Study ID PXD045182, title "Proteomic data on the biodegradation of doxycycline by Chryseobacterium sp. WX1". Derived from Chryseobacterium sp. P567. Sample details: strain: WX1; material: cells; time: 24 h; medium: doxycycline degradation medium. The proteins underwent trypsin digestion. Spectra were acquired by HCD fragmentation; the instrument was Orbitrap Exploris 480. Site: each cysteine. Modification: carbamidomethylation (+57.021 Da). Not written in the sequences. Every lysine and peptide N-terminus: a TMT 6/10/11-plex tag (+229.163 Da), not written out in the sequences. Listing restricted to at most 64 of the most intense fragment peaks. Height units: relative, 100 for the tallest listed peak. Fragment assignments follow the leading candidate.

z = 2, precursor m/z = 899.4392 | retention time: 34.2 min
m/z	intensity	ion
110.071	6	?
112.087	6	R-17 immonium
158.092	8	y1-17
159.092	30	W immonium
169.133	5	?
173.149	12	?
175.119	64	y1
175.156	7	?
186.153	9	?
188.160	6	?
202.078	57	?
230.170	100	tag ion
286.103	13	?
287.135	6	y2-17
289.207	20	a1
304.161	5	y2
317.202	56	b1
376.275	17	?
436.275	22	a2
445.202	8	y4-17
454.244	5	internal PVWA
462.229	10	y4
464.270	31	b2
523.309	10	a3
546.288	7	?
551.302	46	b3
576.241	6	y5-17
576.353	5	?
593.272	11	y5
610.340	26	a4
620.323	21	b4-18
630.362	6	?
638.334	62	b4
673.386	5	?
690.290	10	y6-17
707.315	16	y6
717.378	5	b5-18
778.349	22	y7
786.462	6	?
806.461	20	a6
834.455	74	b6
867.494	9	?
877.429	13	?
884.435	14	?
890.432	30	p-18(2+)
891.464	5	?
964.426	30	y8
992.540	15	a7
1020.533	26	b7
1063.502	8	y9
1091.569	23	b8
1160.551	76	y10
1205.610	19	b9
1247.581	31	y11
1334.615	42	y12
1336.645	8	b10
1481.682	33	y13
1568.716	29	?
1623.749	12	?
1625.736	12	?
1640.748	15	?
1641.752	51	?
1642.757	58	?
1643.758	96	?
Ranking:
  SFSSPVWANMGTER, very high
PTMs: only the fixed ones | Elemental formula: C76[13C]4H121N20[15N]O24S | Calculated mass: 1796.8719 Da | Share of listed intensity explained: 69% | Bonds covered: 12 of 13 | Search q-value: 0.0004 | Protein: Ribonucleoside-diphosphate reductase subunit alpha (EU348_05175, A0A411DJS0) | Location: 64-77 | Stretches of unproven order: G11-T12